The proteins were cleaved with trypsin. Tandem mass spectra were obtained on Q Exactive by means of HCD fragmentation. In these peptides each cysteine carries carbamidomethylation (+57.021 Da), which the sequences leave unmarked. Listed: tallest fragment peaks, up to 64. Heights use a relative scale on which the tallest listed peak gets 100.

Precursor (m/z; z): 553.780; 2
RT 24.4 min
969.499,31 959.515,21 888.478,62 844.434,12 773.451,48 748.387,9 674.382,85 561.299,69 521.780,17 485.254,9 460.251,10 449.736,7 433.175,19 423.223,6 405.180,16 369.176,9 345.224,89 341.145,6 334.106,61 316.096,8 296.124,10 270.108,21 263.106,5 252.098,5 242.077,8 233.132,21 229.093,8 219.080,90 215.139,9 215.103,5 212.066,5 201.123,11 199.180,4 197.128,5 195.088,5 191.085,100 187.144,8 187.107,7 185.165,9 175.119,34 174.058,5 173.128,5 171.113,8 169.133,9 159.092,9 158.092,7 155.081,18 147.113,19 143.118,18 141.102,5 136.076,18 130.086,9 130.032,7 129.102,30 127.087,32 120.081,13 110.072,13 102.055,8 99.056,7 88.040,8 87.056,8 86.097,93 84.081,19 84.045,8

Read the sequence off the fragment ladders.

The precursor m/z of 553.780 at charge 2+ translates to a neutral mass of 1105.545 Da.

y series, reading in from the C-terminus, initial value water plus a proton (19.018):
y1 175.119: +156.101 = R
y3 345.224: +170.105 = a mass that would fit A + V, or G + L/I
y4 460.251: +115.027 = D
y5 561.299: +101.048 = T
y6 674.382: +113.083 = L/I
y7 773.451: +99.069 = V
y8 888.478: +115.027 = D
y9 959.515: +71.037 = A
From the last y ion to the intact peptide (MH+): 147.04 = M(+15.99)

b fragments, read from the N-terminus, starting with one proton (1.007):
b2 219.080: +218.073 = a mass that would fit A + M(+15.99), or M + S
b3 334.106: +115.026 = D
b4 433.175: +99.069 = V

Partial sequence: M(ox)ADVLTD{170.105}R. Read L as L or I.

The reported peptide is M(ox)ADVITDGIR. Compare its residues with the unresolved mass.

170.105: GI, 170.106 by calculation
Its calculated mass is 1105.544 Da, and the precursor gives 1105.545.

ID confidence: 99%
Fragment assignments: imm(L/I) (86.097), imm(D) (88.040), internal GI-CO (143.118), b2-CH4SO (155.081), y1-NH3 (158.092), internal GI (171.113), y1 (175.119), internal DV-CO (187.107), internal IT-CO (187.144), a2 (191.085), internal IT-H2O (197.128), internal DV (215.103), internal IT (215.139), b2 (219.080), b3-CH4SO (270.108), b3-H2O (316.096), b3 (334.106), y3 (345.224), b4-CH4SO (369.176), a4 (405.180), b4 (433.175), y4 (460.251), parent-CH4SO^2 (521.780), y5 (561.299), y6 (674.382), y7 (773.451), y8 (888.478), y9 (959.515)